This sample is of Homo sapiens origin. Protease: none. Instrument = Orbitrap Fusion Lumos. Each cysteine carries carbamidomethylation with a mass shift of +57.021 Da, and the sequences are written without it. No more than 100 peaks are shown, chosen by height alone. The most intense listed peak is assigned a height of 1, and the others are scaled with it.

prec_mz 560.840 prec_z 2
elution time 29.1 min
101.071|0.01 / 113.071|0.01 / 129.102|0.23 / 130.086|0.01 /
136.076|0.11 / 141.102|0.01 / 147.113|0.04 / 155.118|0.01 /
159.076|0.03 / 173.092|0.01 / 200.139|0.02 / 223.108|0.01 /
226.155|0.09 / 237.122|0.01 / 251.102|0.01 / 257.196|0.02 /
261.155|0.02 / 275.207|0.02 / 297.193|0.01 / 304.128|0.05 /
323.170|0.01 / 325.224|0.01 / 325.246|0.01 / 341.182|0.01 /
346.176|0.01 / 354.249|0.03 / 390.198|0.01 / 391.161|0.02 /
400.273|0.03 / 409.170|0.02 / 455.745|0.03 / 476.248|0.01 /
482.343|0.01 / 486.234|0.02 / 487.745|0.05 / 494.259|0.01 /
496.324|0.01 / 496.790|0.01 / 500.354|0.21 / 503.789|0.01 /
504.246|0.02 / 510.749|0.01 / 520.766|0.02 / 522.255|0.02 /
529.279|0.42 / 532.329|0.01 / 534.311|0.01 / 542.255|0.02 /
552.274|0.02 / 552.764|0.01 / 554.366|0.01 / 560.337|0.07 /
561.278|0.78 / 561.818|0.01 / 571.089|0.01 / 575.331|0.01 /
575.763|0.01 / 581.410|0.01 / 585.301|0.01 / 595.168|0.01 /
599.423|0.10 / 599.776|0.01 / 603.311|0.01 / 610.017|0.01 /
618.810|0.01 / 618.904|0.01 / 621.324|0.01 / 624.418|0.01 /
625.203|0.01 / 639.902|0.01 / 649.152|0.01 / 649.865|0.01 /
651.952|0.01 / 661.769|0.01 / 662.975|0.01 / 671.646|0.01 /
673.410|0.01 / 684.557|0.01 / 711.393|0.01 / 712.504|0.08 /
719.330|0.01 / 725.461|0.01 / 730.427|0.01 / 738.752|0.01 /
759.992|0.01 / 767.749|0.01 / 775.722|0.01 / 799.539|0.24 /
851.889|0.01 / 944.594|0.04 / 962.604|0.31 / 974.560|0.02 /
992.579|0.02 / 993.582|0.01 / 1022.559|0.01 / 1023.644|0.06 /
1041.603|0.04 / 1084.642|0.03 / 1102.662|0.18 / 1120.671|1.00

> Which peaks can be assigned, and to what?
147.113: y1; 275.207: y2; 500.354: y4; 599.423: y5; 712.504: y6; 799.539: y7; 400.273: y7^2; 962.604: y8; 532.329: y9^2; 159.076: b2; 409.170: b4; 522.255: b5; 621.324: b6; 974.560: b9; 129.102: y1-H2O; 130.086: y1-NH3; 257.196: y2-H2O; 482.343: y4-H2O; 944.594: y8-H2O; 304.128: b3-H2O; 391.161: b4-H2O; 504.246: b5-H2O; 603.311: b6-H2O; 494.259: a5; 1120.671: prec; 325.224: internal VPK; 354.249: internal PKK; 136.076: immonium Y

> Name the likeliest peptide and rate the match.
GTYSLVPKKK
Confidence in the match: very strong, 99%
Lower-ranked matches: none in contention

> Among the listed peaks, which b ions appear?
b2, b4, b5, b6 and b9.

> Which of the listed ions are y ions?
y1, y2, y4, y5, y6, y7, y8 and y9.

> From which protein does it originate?
Histone-lysine N-methyltransferase EHMT1 (EHMT1, Q9H9B1), residues 294 to 303.